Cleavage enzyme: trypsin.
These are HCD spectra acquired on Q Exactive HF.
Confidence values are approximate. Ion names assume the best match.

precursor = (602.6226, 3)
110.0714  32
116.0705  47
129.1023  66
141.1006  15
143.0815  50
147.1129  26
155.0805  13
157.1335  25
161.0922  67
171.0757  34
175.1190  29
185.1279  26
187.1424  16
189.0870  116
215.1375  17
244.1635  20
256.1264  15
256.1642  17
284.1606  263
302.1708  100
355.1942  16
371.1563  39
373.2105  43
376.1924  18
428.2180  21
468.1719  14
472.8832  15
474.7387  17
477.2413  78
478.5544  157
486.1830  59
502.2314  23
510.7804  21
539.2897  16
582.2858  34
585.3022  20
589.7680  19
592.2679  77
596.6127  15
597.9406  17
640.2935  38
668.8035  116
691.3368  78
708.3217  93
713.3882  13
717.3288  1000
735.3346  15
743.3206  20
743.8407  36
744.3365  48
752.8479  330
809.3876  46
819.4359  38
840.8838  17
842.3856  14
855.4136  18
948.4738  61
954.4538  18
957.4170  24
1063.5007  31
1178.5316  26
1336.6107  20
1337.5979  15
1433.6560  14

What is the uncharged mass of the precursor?
Applying (m/z − 1.00728) × 3 yields 1804.846 Da.

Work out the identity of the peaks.
y1 +R = 175.1190 | y3 +SN = 376.1924 | y4 +T = 477.2413 | y5 +D = 592.2679 | y6 +V = 691.3368 | y7 +K = 819.4359 | y8 +E = 948.4738 | y8^2+ = 474.7387 | y9 +D = 1063.5007 | y10 +D = 1178.5316 | y10^2+ = 589.7680 | y11^2+ +T = 640.2935 | y12^2+ +G = 668.8035 | y13 +P = 1433.6560 | y13^2+ = 717.3288 | y14^2+ +A = 752.8479 | y14^3+ = 502.2314 | y15^2+ +I = 809.3876 | b2 +ST = 189.0870 | b3 +I = 302.1708 | b4 +A = 373.2105 | y13-18^2+ = 708.3217 | y14-18^2+ = 743.8407 | y14-17^2+ = 744.3365 | b2-18 = 171.0757 | b3-18 = 284.1606 | b4-18 = 355.1942 | a2 = 161.0922 | prec-18^3+ = 596.6127 | int PG = 155.0805 | int IA-28 = 157.1335 | int IA = 185.1279 | int TI-28 = 187.1424 | int TI = 215.1375 | int PGTD = 371.1563 | int PGTDD = 486.1830

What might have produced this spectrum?
1) STIAPGTDDEKVDTSNR | 0.99